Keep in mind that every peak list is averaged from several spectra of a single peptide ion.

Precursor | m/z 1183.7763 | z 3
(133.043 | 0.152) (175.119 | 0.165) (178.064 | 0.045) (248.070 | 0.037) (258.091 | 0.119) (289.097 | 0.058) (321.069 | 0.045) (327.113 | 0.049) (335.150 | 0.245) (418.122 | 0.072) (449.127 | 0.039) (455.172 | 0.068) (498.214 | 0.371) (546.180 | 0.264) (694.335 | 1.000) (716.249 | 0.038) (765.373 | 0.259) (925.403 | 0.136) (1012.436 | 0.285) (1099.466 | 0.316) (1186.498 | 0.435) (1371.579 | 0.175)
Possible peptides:
- C(+57.02)QPTC(+57.02)LSSC(+57.02)C(+57.02)GQTSC(+57.02)GSSC(+57.02)GQSSSC(+57.02)APVYC(+57.02)R - 0.90
Modifications: carbamidomethylation on C1, carbamidomethylation on C5, carbamidomethylation on C9, carbamidomethylation on C10, carbamidomethylation on C15, carbamidomethylation on C19, carbamidomethylation on C25 and carbamidomethylation on C30
Molecular formula: C132H213N45O54S8
Calculated monoisotopic mass: 3548.3070 Da
Explained intensity: 84%
Backbone bonds with an ion: 11 of 30
Protein match: Keratin-associated protein 9-9 (KRTAP9-9, Q9BYP9)
Species: Homo sapiens
Interpreted peaks:
m/z 133.043: a1
m/z 175.119: y1
m/z 248.070: int. SC(+57.02)
m/z 289.097: b2
m/z 321.069: int. C(+57.02)C(+57.02)
m/z 335.150: y2
m/z 498.214: y3
m/z 694.335: y5
m/z 765.373: y6
m/z 925.403: y7
m/z 1012.436: y8
m/z 1099.466: y9
m/z 1186.498: y10
m/z 1371.579: y12

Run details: This one is from Homo sapiens. The data were collected using HCD fragmentation.